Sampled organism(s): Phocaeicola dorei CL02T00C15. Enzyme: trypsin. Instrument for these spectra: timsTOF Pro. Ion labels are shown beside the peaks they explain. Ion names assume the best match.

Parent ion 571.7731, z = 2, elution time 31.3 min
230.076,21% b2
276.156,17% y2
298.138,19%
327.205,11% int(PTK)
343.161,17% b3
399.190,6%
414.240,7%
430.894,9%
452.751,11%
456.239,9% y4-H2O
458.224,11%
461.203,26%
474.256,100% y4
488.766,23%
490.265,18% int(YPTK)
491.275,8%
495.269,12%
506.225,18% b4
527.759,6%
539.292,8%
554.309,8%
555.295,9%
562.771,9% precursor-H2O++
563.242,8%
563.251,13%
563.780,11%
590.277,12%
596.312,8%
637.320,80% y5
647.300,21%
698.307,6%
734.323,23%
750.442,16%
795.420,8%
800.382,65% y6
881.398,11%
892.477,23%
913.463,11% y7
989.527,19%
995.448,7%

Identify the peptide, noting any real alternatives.
DNLYYPTKE
How sure: 99%

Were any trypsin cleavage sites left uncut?
Missed after K8; count 1.

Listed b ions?
b2, b3 and b4.